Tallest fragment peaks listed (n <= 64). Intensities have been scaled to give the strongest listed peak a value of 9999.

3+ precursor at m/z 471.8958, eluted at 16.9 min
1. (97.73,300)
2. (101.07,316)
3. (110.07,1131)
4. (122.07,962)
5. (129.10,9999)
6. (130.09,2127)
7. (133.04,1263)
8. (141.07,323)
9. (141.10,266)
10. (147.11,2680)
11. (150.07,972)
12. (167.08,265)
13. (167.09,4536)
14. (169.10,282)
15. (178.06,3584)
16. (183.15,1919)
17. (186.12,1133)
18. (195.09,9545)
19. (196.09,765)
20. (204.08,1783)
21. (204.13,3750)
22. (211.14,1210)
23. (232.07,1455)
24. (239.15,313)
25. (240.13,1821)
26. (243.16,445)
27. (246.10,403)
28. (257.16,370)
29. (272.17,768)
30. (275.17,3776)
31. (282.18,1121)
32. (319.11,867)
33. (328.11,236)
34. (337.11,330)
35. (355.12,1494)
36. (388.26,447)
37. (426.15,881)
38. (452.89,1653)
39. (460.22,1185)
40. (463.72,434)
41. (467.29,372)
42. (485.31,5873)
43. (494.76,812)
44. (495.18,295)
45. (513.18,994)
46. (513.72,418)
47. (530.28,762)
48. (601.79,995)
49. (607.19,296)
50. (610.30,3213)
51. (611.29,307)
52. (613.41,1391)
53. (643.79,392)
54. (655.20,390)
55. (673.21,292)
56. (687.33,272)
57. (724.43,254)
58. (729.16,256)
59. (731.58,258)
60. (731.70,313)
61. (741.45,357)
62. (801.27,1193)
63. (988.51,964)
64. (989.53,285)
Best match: GHC(cam)ASC(cam)QKPIAGK
Confidence: 99%
Runners-up: -
Mods: carbamidomethylation on C3 and carbamidomethylation on C6
Formula: C57H96N20O18S2
Monoisotopic mass: 1412.6653 Da
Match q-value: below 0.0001
Measured neutral mass: 1412.666 Da
Stretches of unproven order: none
Assignments: 101.07 (imm Q), 110.07 (imm H), 129.10 (y1-H2O), 130.09 (y1-NH3), 133.04 (imm C(cam)), 147.11 (y1), 167.09 (a2), 178.06 (b3^2+), 183.15 (PI-CO internal), 186.12 (y2-H2O), 195.09 (b2), 196.09 (b2 isotope), 204.08 (C(cam)A-CO internal), 204.13 (y2), 211.14 (PI internal), 232.07 (C(cam)A internal), 243.16 (y5^2+), 257.16 (y3-H2O), 275.17 (y3), 282.18 (PIA internal), 319.11 (C(cam)AS internal), 328.11 (b6-H2O^2+), 337.11 (b6^2+), 355.12 (b3), 388.26 (y4), 426.15 (b4), 452.89 (y12^3+), 467.29 (QKPI internal), 485.31 (y5), 494.76 (y9^2+), 495.18 (b5-H2O), 513.18 (b5), 513.72 (b9^2+), 530.28 (y10^2+), 601.79 (y11-NH3^2+), 610.30 (y11^2+), 613.41 (y6), 655.20 (b6-H2O), 673.21 (b6), 724.43 (y7-NH3), 741.45 (y7), 801.27 (b7), 988.51 (y9)

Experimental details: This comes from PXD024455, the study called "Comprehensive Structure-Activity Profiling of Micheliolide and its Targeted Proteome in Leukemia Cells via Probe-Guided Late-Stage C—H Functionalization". The sample was taken from Homo sapiens. Recorded for this sample: strain: M9-ENL1; material: cell lysate; extract: neutravidin pull-down with biotinylated micheliolide probe. The proteins had been digested by trypsin. The measurements used Q Exactive Plus as the mass spectrometer and HCD for fragmentation.